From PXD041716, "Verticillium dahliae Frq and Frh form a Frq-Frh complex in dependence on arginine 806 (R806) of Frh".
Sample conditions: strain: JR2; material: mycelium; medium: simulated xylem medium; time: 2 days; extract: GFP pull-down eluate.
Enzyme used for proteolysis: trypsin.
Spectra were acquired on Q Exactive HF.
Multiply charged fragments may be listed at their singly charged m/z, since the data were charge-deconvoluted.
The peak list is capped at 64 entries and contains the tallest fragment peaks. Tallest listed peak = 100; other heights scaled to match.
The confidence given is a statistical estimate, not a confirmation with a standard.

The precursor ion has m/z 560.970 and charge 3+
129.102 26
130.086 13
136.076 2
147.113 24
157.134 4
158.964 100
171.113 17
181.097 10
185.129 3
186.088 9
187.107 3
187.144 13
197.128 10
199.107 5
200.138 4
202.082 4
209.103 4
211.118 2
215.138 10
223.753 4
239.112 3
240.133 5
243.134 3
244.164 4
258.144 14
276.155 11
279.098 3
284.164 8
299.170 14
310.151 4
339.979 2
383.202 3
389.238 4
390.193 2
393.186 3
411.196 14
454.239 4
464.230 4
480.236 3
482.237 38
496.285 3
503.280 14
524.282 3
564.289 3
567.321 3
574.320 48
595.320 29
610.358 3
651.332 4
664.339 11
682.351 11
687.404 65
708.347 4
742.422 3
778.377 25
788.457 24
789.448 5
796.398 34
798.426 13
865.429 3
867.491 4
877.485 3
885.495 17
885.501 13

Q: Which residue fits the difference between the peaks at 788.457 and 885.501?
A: Spacing 97.044 -> proline (P), residue mass 97.053.

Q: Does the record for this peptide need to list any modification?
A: No, nothing to report.

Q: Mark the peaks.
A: y1 +K at 147.113, y2 +E at 276.155, y3 +I at 389.238, y4 +N at 503.280, y5 +A at 574.320, y6 +L at 687.404, y7 +T at 788.457, y8 +P at 885.501, b4 at 411.196, b5 +A at 482.237, b6 +I at 595.320, b7 +S at 682.351, b8 +N at 796.398, y1-H2O at 129.102, y1-NH3 at 130.086, y2-H2O at 258.144, y8-H2O at 867.491, b4-H2O at 393.186, b5-H2O at 464.230, b7-H2O at 664.339, b8-H2O at 778.377, b8-NH3++ at 390.193, a4 at 383.202, a5 at 454.239, a6 at 567.321, int(AI-CO) at 157.134, int(PT-CO) at 171.113, int(PT-H2O) at 181.097, int(AI) at 185.129, int(AN) at 186.088, int(TL-CO) at 187.144, int(TL-H2O) at 197.128, int(PT) at 199.107, int(SN) at 202.082, int(HA) at 209.103, int(TH-CO) at 211.118, int(TL) at 215.138, int(TH) at 239.112, int(IE) at 243.134, int(LAN) at 299.170, int(THA) at 310.151, int(PTLANI) at 610.358

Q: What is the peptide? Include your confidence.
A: ATTHAISNPTLANIEK (confidence 98%)